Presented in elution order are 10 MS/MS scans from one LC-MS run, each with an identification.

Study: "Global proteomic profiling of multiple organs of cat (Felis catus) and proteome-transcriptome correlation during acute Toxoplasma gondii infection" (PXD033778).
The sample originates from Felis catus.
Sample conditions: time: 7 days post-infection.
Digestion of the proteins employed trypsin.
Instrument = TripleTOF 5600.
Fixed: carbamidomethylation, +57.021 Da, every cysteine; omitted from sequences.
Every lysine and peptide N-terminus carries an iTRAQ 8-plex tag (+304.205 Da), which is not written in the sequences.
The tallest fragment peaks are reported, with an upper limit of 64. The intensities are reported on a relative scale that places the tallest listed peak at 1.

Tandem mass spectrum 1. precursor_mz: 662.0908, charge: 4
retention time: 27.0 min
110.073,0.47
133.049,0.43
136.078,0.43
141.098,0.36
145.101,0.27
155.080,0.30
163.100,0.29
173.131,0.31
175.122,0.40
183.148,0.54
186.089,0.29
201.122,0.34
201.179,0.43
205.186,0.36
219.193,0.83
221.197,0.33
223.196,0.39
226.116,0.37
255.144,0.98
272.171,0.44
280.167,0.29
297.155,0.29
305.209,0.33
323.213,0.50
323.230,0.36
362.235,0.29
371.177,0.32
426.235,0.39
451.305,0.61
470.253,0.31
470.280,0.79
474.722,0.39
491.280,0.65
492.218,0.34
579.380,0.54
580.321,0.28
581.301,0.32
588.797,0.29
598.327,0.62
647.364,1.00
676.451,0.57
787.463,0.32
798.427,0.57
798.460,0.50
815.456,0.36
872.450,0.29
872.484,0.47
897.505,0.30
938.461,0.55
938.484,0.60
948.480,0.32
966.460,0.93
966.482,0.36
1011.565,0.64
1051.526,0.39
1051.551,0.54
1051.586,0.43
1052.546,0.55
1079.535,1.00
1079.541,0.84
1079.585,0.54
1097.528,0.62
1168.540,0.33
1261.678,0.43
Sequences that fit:
1. REECSIPICGQGGVTVQPTPR 0.99
Protein: Prothrombin (F2, A0ABI7XSQ2); Taxon: Felis catus
Identified fragments:
- 175.122: y1
- 255.144: y2-NH3
- 272.171: y2
- 426.235: internal-TVQP
- 470.280: y4
- 474.722: b5-H2O^2
- 580.321: y5-H2O
- 581.301: y5-NH3
- 588.797: b7^2
- 598.327: y5
- 798.460: y7
- 897.505: y8
- 938.461: a5
- 966.460: b5
- 1011.565: y10
- 1051.551: a6
- 1052.546: a6 M+1
- 1079.541: b6

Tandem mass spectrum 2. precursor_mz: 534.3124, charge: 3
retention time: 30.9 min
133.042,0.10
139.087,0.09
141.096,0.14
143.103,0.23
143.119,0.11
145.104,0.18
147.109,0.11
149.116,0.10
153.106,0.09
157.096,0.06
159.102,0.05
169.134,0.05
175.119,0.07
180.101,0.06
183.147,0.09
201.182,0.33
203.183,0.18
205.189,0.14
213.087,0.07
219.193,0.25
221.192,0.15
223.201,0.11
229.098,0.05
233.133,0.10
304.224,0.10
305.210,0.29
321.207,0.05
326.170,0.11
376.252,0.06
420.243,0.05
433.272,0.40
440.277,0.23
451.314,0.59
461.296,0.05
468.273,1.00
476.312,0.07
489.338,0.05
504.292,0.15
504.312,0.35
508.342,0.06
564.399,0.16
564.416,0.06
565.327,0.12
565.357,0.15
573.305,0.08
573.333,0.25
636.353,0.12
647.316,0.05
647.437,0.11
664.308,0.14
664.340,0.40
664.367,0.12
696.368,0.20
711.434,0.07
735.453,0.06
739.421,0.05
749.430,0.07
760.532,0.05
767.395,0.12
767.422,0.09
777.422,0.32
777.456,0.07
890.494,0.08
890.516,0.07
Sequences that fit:
1. QACILM(+15.99)IK 0.99
Protein: Myosin heavy chain 11 (MYH11, A0ABI7XLU1); Taxon: Felis catus
Identified fragments:
- 133.042: imm. C(cam)
- 305.210: whole tag
- 433.272: b1
- 451.314: y1
- 476.312: a2
- 504.312: b2
- 564.399: y2
- 636.353: a3
- 647.316: b3-NH3
- 647.437: y3-CH4SO
- 664.340: b3
- 711.434: y3
- 749.430: a4
- 777.422: b4
- 890.516: b5

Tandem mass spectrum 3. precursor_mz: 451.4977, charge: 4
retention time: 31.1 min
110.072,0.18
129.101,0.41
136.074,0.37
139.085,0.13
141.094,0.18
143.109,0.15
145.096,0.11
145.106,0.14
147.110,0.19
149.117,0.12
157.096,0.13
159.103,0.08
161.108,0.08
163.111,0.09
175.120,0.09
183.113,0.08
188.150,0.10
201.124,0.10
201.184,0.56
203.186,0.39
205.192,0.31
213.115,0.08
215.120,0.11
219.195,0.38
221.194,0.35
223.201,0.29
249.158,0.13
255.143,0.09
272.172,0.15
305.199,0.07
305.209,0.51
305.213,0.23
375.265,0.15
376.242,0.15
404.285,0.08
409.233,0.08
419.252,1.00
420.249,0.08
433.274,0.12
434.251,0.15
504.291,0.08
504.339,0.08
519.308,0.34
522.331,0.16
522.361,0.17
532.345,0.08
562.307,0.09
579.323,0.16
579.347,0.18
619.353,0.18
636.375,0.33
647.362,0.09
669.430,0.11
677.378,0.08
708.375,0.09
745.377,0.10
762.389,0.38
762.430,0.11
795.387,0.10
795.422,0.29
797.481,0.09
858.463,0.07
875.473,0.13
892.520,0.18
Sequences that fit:
1. QADLYISEGLHPR 0.90
Identified fragments:
- 110.072: imm. H
- 136.074: imm. Y
- 175.120: y1
- 255.143: y2-NH3
- 272.172: y2
- 305.213: whole tag
- 409.233: y3
- 433.274: b1
- 562.307: y5-NH3
- 579.347: y5
- 708.375: y6
- 795.422: y7

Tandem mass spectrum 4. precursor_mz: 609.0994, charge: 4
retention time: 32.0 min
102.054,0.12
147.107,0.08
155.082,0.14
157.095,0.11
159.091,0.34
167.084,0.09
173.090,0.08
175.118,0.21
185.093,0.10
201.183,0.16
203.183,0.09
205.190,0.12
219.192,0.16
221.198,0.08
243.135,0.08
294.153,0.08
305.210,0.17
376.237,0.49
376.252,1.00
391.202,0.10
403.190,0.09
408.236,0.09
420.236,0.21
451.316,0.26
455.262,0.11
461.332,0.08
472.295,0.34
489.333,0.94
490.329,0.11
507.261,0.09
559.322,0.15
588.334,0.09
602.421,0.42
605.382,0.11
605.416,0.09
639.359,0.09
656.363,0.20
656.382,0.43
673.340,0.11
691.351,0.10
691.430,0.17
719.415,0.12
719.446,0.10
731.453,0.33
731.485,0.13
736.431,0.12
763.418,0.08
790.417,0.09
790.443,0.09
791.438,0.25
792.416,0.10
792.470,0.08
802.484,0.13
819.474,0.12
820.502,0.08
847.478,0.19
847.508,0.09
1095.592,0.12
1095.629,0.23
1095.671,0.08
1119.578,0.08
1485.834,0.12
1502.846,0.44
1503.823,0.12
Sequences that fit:
1. AILEAEPGPRPTLQPSPSIR 0.99
Protein: Rab-GAP TBC domain-containing protein (TBC1D10A, A0ABI7YQQ4); Taxon: Felis catus
Identified fragments:
- 155.082: internal-PG
- 175.118: y1
- 185.093: internal-PS
- 243.135: internal-LE
- 376.252: b1
- 408.236: internal-PGPR
- 455.262: y4-NH3
- 461.332: a2
- 472.295: y4
- 489.333: b2
- 559.322: y5
- 602.421: b3
- 656.382: y6
- 731.453: b4
- 802.484: b5
- 1095.629: y10
- 1485.834: y14-NH3
- 1502.846: y14

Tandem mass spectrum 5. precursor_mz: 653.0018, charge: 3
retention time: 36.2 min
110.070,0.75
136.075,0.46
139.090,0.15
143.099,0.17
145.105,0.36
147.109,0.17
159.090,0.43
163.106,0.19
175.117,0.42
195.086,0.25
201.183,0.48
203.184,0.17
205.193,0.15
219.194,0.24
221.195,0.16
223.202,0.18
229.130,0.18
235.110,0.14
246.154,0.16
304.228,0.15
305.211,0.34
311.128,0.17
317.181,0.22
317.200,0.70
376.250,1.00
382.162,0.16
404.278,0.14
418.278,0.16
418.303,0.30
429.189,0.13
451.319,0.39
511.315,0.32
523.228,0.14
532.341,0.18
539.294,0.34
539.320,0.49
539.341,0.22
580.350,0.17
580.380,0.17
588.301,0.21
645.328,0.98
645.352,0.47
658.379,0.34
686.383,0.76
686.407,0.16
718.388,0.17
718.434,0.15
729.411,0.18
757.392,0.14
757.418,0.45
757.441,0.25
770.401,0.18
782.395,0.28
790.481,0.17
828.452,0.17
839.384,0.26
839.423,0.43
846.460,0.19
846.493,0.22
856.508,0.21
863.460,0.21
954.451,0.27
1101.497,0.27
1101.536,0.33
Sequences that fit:
1. AYFAVFDGHGGVDAAR 0.99
Protein: PPM-type phosphatase domain-containing protein (PPM1F, A0ABI8A8B7); Taxon: Felis catus
Identified fragments:
- 110.070: imm. H
- 136.075: imm. Y
- 175.117: y1
- 195.086: internal-GH
- 229.130: y2-NH3
- 246.154: y2
- 305.211: whole tag
- 376.250: b1
- 511.315: a2
- 539.320: b2
- 588.301: y6
- 645.328: y7
- 658.379: a3
- 686.383: b3
- 757.418: b4
- 782.395: y8
- 839.423: y9
- 954.451: y10
- 1101.497: y11

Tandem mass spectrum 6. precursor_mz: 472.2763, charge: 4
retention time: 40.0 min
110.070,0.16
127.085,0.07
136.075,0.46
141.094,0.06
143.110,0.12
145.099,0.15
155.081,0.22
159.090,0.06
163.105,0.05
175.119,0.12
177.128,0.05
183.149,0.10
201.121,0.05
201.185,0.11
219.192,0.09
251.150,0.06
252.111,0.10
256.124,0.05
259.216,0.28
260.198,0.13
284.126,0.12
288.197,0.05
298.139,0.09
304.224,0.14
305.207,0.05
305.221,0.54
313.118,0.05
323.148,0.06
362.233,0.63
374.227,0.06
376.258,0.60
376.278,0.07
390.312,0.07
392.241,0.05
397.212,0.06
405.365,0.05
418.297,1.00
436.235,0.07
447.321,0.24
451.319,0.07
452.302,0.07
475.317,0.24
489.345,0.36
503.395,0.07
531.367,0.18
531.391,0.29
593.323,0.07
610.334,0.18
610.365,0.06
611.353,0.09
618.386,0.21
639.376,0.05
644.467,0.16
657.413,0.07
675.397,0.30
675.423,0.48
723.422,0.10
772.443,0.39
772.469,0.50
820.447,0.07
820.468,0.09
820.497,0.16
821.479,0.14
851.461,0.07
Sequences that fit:
1. GLYLSDIPIHNALR 0.90
Protein: Guanylate cyclase soluble subunit alpha-1 (GUCY1A1, A0ABI7XZ10); Taxon: Felis catus
Identified fragments:
- 110.070: imm. H
- 136.075: imm. Y
- 175.119: y1
- 362.233: b1
- 447.321: a2
- 475.317: b2
- 610.334: y5
- 723.422: y6
- 820.468: y7

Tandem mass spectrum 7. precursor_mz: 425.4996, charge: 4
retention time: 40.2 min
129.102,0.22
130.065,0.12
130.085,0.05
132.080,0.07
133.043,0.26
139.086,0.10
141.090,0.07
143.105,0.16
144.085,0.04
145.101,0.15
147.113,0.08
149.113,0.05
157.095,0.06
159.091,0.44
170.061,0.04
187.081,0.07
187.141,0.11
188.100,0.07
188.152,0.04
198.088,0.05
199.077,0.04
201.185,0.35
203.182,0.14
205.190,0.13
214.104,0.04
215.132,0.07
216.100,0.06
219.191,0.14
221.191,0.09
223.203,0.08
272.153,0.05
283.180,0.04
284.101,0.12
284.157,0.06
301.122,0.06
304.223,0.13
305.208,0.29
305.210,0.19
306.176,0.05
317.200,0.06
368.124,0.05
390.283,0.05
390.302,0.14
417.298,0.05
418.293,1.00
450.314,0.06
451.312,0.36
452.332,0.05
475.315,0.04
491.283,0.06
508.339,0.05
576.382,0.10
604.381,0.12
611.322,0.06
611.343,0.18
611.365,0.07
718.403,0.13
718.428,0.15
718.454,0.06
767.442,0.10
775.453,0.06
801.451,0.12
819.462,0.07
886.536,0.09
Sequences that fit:
1. LWNTLGVCK 0.99
Protein: Small ribosomal subunit protein RACK1 (RACK1, A0ABI7Z9T3); Taxon: Felis catus
Identified fragments:
- 133.043: imm. C(cam)
- 159.091: imm. W
- 305.210: whole tag
- 306.176: y2^2
- 390.302: a1
- 418.293: b1
- 451.312: y1
- 491.283: y6^2
- 576.382: a2
- 604.381: b2
- 611.343: y2
- 718.428: b3
- 767.442: y4
- 801.451: b4-H2O
- 819.462: b4

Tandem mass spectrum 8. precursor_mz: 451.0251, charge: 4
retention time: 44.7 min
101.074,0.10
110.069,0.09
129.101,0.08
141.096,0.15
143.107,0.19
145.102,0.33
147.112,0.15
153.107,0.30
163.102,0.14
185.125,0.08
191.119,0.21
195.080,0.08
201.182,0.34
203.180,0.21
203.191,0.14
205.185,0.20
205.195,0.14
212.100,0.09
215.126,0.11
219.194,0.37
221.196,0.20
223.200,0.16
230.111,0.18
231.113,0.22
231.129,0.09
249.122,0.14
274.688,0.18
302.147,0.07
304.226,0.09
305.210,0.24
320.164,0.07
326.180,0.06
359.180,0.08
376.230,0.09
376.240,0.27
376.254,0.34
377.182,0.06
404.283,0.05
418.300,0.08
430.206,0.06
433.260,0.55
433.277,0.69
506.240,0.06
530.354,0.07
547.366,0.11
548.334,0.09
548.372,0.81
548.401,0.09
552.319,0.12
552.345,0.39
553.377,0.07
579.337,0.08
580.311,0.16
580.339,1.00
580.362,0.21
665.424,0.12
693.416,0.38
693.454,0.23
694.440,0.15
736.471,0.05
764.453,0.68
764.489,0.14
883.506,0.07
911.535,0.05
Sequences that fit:
1. AGFLAFTQLPK 0.99
Protein: J domain-containing protein (DNAJC13, A0ABI8A840); Taxon: Felis catus
Identified fragments:
- 274.688: y2^2
- 305.210: whole tag
- 376.254: b1
- 377.182: internal-FTQ
- 433.277: b2
- 548.372: y2
- 552.345: a3
- 580.339: b3
- 665.424: a4
- 693.416: b4
- 736.471: a5
- 764.453: b5
- 911.535: b6

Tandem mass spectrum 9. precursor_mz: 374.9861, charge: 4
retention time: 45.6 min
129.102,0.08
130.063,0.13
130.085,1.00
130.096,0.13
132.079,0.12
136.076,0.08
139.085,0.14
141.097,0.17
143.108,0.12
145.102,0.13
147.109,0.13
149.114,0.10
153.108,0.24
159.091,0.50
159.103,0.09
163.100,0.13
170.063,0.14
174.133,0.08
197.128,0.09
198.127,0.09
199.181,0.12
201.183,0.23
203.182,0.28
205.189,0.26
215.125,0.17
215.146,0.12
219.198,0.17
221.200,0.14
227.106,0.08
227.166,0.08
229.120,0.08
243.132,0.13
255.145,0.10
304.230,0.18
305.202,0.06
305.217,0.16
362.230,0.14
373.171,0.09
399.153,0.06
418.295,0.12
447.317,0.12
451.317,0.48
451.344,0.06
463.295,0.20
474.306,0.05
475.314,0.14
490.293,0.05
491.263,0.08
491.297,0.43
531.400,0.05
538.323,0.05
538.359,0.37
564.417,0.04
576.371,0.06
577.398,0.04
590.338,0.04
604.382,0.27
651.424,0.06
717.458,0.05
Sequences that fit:
1. WLLELSK 0.99
Protein: Glycogen debranching enzyme (AGL, A0ABI7YP35); Taxon: Felis catus
Identified fragments:
- 159.091: imm. W
- 451.317: y1
- 463.295: a1
- 491.297: b1
- 538.359: y2
- 576.371: a2
- 604.382: b2
- 651.424: y3
- 717.458: b3

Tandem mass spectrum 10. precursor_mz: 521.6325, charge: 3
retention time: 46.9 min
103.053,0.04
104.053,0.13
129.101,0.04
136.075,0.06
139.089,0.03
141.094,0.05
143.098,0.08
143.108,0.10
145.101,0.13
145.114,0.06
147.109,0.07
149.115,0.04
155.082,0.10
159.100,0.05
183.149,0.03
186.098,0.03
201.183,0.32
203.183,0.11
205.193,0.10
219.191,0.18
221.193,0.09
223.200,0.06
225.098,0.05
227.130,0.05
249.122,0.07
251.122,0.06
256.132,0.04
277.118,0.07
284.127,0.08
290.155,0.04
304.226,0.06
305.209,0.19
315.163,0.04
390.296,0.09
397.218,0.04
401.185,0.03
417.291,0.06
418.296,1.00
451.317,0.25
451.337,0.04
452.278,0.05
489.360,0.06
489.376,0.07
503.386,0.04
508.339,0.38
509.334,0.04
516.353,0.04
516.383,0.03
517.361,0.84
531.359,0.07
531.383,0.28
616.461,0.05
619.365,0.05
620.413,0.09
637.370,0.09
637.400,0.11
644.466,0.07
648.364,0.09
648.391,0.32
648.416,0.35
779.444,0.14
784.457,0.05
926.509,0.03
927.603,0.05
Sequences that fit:
1. LVMMFEGK 0.99
Protein: Allograft inflammatory factor 1 like (AIF1L, A0ABI8APK7); Taxon: Felis catus
Identified fragments:
- 104.053: imm. M
- 249.122: internal-FE-CO
- 277.118: internal-FE
- 305.209: whole tag
- 390.296: a1
- 418.296: b1
- 451.317: y1
- 489.376: a2
- 508.339: y2
- 517.361: b2
- 619.365: y3-H2O
- 620.413: a3
- 637.370: y3
- 648.416: b3
- 779.444: b4
- 784.457: y4
- 926.509: b5